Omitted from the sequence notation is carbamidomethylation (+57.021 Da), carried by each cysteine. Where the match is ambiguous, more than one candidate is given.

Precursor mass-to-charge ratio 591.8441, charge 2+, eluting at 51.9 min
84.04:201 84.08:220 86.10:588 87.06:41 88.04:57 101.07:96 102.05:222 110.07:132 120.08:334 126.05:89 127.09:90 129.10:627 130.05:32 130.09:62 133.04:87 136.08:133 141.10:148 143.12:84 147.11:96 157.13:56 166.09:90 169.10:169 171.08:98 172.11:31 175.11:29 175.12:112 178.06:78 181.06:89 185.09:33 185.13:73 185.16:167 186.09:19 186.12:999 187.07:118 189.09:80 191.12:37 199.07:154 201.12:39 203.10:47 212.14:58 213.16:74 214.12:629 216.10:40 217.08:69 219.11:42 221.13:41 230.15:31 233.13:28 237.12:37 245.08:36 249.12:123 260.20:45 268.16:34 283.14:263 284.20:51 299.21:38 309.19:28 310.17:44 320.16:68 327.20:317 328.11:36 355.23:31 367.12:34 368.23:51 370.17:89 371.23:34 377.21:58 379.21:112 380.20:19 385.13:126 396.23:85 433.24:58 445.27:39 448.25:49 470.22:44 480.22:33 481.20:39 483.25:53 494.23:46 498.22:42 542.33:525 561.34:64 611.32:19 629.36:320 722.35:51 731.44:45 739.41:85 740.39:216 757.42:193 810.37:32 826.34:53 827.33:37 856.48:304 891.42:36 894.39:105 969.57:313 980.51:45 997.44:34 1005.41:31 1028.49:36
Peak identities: 84.04 -> imm Q-NH3, 84.08 -> imm K-NH3, 86.10 -> imm L/I, 87.06 -> a1, 101.07 -> imm Q, 129.10 -> y1-H2O, 130.09 -> y1-NH3, 147.11 -> y1, 185.09 -> internal SP, 185.16 -> internal VL-CO, 186.09 -> internal GQ, 186.12 -> a2, 213.16 -> internal VL, 214.12 -> b2, 216.10 -> internal QS, 260.20 -> y2, 283.14 -> internal PGQ, 299.21 -> a3, 309.19 -> b3-H2O, 310.17 -> b3-NH3, 327.20 -> b3, 370.17 -> internal QSPG, 371.23 -> y3-NH3, 396.23 -> internal PGQI, 445.27 -> y4, 542.33 -> y5, 629.36 -> y6, 739.41 -> y7-H2O, 740.39 -> y7-NH3, 757.42 -> y7, 856.48 -> y8, 969.57 -> y9
Possible sequences: {"NVLVQSPGQIK": "secure, 99%"}
PTMs: none
Elemental formula: C52H91N15O16
Calculated monoisotopic mass: 1181.6768 Da
Protein's organism: Mytilus edulis
Precursor neutral mass: 1181.674 Da
Stretches of unproven order: N1-V2, G8-Q9

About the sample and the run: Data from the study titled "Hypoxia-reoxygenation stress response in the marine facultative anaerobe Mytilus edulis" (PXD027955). The sample was sourced from Mytilus edulis. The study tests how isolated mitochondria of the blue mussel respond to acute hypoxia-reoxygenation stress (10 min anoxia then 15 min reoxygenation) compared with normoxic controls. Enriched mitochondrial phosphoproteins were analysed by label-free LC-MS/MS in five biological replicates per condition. The peptides come from proteins digested with trypsin. The instrument was Q Exactive.